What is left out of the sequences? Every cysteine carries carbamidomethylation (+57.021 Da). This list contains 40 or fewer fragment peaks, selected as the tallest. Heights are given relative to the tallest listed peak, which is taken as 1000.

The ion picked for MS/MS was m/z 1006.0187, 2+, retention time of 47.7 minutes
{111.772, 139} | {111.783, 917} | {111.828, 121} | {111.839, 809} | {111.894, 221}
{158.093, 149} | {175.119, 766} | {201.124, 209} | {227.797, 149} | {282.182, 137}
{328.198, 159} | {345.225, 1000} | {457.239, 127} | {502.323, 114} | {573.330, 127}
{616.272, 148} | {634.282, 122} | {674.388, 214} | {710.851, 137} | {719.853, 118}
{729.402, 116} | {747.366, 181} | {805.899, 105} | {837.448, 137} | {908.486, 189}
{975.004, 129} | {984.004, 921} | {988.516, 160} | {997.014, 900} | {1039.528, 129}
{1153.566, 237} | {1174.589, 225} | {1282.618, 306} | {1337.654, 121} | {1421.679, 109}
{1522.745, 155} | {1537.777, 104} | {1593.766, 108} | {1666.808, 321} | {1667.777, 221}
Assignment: LSVTATRENMAYTVEGIR (confident, 99%)
Modified residues: none
Molecular formula: C85H143N25O29S
Intensity explained: 58%
Backbone bonds with an ion: 13 of 17
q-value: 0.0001
From protein: Cytochrome b-c1 complex subunit 2, mitochondrial (Uqcrc2, Q9DB77)
Location: 110-127
Organism: Mus musculus
Order taken from the database: L1-S2, V3-T4, A5-T6, G16-I17
Marked peaks: 175.119 [y1]; 345.225 [y3]; 674.388 [y6]; 837.448 [y7]; 908.486 [y8]; 1039.528 [y9]; 1153.566 [y10]; 1282.618 [y11]; 805.899 [y14 2+]; 201.124 [b2]; 573.330 [b6]; 1174.589 [b11]; 1337.654 [b12]; 719.853 [b13 2+]; 1537.777 [b14]; 1666.808 [b15]; 158.093 [y1-NH3]; 328.198 [y3-NH3]; 457.239 [y4-NH3]; 1522.745 [y13-NH3]; 1593.766 [y14-NH3]; 282.182 [b3-H2O]; 1421.679 [b13-NH3]; 710.851 [b13-H2O 2+]; 997.014 [parent-H2O 2+]

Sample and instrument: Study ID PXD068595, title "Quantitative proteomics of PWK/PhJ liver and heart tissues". Sample source (organism): Mus musculus. Sample details: strain: PWK/PhJ; material: heart. Cleaved with trypsin. Data were collected with HCD fragmentation on Orbitrap Exploris 480.